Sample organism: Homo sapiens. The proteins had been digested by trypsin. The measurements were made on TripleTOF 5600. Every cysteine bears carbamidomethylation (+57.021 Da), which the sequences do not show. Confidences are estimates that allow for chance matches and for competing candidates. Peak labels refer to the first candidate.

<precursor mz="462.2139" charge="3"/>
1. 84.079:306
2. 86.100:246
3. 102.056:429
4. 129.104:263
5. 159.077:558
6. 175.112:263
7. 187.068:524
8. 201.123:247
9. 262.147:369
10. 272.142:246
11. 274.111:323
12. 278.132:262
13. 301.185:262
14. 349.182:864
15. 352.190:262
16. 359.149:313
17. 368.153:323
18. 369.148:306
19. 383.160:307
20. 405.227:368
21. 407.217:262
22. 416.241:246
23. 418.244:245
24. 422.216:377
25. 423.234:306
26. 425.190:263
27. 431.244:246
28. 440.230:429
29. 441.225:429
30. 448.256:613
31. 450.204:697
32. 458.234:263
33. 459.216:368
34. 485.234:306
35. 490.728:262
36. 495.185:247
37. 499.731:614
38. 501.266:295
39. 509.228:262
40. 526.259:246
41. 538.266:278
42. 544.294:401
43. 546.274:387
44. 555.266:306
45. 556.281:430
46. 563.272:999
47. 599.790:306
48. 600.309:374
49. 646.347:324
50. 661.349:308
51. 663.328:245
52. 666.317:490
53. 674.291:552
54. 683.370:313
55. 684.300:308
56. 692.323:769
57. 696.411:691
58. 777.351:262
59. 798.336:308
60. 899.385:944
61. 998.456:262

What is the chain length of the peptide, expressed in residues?
12 residues in total.

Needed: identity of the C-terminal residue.
Arginine, R.

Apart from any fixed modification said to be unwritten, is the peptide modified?
No modifications to list.

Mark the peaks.
440.230	y3 +HQR
555.266	y4 +D
278.132	y4(2+)
684.300	y5 +E
798.336	y6 +N
899.385	y7 +T
450.204	y7(2+)
998.456	y8 +V
499.731	y8(2+)
556.281	y9(2+) +L
599.790	y10(2+) +S
187.068	b2 +DA
490.728	y8-H2O(2+)
159.077	a2

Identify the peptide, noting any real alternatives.
#1 DASLVTNEDHQR (very strong, 99%)

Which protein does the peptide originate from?
Centromere protein F (CENPF, P49454), residues 771 to 782.

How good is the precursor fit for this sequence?
The calculated m/z is 462.2199, so the error is -13.0 ppm.

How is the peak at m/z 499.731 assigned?
m/z 499.731 is assigned as y8(2+), that is, the last 8 residues (VTNEDHQR), charge 2+.

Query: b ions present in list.
b2.